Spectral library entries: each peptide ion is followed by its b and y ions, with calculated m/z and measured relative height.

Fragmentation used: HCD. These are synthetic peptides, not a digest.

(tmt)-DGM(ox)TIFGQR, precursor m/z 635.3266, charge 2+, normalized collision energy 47
(175.119,1000) "y1"
(303.178,80) "y2"
(345.197,450) "b1"
(360.199,170) "y3"
(361.203,20) "y6++"
(402.219,290) "b2"
(507.267,150) "y4"
(549.254,70) "b3"
(620.352,700) "y5"
(650.302,80) "b4"
(721.399,160) "y6"
(763.386,10) "b5"
(910.454,10) "b6"

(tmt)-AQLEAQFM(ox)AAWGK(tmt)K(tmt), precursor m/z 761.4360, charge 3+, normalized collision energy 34
(301.207,690) "b1"
(367.270,120) "y2++"
(376.276,750) "y1"
(395.781,550) "y3++"
(429.266,700) "b2"
(488.821,960) "y4++"
(524.339,600) "y5++"
(542.350,440) "b3"
(559.858,540) "y6++"
(633.376,80) "y7++"
(671.393,1000) "b4"
(706.910,190) "y8++"
(733.534,140) "y2"
(742.430,700) "b5"
(770.939,70) "y9++"
(790.555,900) "y3"
(806.458,240) "y10++"
(870.488,760) "b6"
(870.979,90) "y11++"
(927.521,90) "y12++"
(954.016,80) "b13++"
(976.634,460) "y4"
(991.550,110) "y13++"
(1017.557,270) "b7"
(1047.672,210) "y5"
(1118.709,190) "y6"
(1306.666,40) "b10"

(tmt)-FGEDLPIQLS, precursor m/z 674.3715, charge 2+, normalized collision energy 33
(106.050,40) "y1"
(219.134,80) "y2"
(347.193,10) "y3"
(377.239,20) "b1"
(557.329,20) "y5"
(563.303,30) "b3"
(678.330,620) "b4"
(791.414,1000) "b5"
(888.466,90) "b6"
(1001.551,270) "b7"
(1129.609,130) "b8"

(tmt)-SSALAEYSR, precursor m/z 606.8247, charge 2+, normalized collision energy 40
(175.119,850) "y1"
(262.151,180) "y2"
(317.202,250) "b1"
(404.234,300) "b2"
(425.214,580) "y3"
(475.271,800) "b3"
(554.257,90) "y4"
(588.355,1000) "b4"
(625.294,140) "y5"
(659.393,830) "b5"
(738.378,80) "y6"
(788.435,710) "b6"
(809.415,120) "y7"
(896.447,160) "y8"
(951.498,60) "b7"

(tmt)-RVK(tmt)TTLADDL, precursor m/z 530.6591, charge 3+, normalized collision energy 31
(132.102,375) "y1"
(247.129,375) "y2"
(579.392,250) "b6++"
(614.911,375) "b7++"
(672.424,625) "b8++"
(729.938,1000) "b9++"

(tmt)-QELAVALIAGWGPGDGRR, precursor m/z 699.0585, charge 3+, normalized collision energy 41
(175.119,420) "y1"
(194.624,470) "y3++"
(252.138,20) "y4++"
(329.175,90) "y6++"
(331.220,20) "y2"
(357.686,120) "y7++"
(358.229,150) "b1"
(388.242,200) "y3"
(450.725,60) "y8++"
(479.236,70) "y9++"
(487.271,310) "b2"
(514.755,60) "y10++"
(571.297,40) "y11++"
(600.355,350) "b3"
(627.839,10) "y12++"
(657.343,10) "y6"
(671.393,1000) "b4"
(770.461,620) "b5"
(804.952,20) "y16++"
(841.498,850) "b6"
(869.473,20) "y17++"
(954.582,300) "b7"
(961.028,20) "b17++"
(1067.666,40) "b8"
(1138.703,10) "b9"
(1195.725,20) "b10"

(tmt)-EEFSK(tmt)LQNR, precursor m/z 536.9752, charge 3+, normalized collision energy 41
(175.119,600) "y1"
(209.114,10) "y3++"
(289.162,100) "y2"
(359.213,320) "b1"
(417.220,120) "y3"
(444.285,50) "y5++"
(487.801,80) "y6++"
(488.255,500) "b2"
(530.305,170) "y4"
(540.310,1000) "b5++"
(561.335,200) "y7++"
(596.853,310) "b6++"
(625.856,230) "y8++"
(635.324,240) "b3"
(660.882,200) "b7++"
(717.903,380) "b8++"
(722.356,140) "b4"
(887.562,20) "y5"
(974.594,40) "y6"
(1121.663,10) "y7"
(1250.705,30) "y8"